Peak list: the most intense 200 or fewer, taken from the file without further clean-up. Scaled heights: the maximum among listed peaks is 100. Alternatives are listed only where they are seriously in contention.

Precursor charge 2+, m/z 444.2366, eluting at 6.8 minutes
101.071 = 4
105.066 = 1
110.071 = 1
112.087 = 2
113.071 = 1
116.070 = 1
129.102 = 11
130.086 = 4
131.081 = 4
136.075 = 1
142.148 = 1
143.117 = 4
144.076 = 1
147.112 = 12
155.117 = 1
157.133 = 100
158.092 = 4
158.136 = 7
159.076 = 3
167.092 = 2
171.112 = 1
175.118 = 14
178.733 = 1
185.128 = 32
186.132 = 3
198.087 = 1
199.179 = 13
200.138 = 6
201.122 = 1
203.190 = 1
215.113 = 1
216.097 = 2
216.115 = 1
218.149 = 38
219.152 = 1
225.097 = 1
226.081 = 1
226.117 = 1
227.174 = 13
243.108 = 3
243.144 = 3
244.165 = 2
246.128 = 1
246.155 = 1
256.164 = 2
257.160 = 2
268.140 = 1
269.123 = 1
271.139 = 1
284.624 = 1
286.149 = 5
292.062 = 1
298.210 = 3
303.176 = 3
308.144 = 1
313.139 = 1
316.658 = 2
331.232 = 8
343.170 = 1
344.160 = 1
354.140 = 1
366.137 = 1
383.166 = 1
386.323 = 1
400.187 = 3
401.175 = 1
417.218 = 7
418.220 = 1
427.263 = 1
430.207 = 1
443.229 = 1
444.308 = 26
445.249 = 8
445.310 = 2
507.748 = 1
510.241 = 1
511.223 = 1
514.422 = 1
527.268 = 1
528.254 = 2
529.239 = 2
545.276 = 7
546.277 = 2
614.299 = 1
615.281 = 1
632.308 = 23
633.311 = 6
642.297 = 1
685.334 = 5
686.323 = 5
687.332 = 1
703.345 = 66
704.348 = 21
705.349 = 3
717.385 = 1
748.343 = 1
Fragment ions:
175.118,y(1)
303.176,y(2)
417.218,y(3)
545.276,y(4)
632.308,y(5)
316.658,y(5)²⁺
703.345,y(6)
185.128,b(2)
256.164,b(3)
158.092,y(1)-NH3
286.149,y(2)-NH3
527.268,y(4)-H2O
528.254,y(4)-NH3
614.299,y(5)-H2O
615.281,y(5)-NH3
308.144,y(5)-NH3²⁺
685.334,y(6)-H2O
686.323,y(6)-NH3
343.170,y(6)-H2O²⁺
157.133,a(2)
131.081,internal AS-CO
159.076,internal AS
198.087,internal SQ-H2O
215.113,internal QN-CO
216.097,internal SQ
243.108,internal QN
401.175,internal ASQN
101.071,immonium Q
112.087,immonium R-NH3
158.136,a(2) iso1
186.132,b(2) iso1
418.220,y(3) iso1
546.277,y(4) iso1
633.311,y(5) iso1
687.332,y(6)-NH3 iso1
704.348,y(6) iso1
705.349,y(6) iso2
Best hit: AIASQNQR
Certainty: almost certain, 99%
Modified residues: none; Calculated monoisotopic mass: 886.4621 Da; Precursor error: -3.9 ppm; Matched intensity: 64%; Bonds covered: 6 of 7; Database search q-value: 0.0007; Order taken from the database: A1-I2

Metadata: The proteins were cleaved with trypsin. MS instrument: Q Exactive HF | fragmentation: HCD.